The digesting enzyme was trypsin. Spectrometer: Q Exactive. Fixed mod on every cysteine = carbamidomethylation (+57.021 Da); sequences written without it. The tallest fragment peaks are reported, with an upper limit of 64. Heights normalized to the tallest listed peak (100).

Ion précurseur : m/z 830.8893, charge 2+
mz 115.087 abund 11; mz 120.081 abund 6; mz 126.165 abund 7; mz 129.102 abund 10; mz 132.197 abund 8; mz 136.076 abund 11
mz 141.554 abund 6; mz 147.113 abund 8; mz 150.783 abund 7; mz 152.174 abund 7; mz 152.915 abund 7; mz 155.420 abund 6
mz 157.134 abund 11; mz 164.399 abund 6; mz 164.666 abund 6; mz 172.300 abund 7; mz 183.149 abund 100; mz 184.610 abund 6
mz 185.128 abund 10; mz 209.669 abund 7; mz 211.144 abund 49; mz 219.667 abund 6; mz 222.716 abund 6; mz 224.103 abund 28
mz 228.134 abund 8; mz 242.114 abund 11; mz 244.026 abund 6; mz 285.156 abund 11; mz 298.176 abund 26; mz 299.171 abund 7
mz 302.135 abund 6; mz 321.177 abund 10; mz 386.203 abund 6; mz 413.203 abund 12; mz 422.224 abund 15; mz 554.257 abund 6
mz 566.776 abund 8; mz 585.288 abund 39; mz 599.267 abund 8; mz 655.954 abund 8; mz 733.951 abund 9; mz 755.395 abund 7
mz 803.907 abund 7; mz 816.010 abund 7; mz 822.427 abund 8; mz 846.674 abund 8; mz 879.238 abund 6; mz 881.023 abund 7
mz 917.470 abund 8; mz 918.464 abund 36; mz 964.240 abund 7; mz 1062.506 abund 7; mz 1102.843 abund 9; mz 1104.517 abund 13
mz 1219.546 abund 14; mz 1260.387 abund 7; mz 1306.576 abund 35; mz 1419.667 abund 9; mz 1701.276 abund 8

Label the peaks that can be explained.
y5 585.288 | y8 918.464 | y12 1306.576 | b3-H2O 224.103 | int SPL 298.176 | y4 422.224 | y11 1219.546 | y10 1104.517 | int PLSD 413.203 | b3 242.114 | imm. Y 136.076 | y3 321.177 | y1-H2O 129.102 | y13 1419.667 | int PLSDGE 599.267 | y1 147.113 | y7 755.395

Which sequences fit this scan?
GSPLSDGEYAVYTSSK
ID confidence: 0.99

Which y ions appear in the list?
y1, y3, y4, y5, y7, y8, y10, y11, y12 and y13.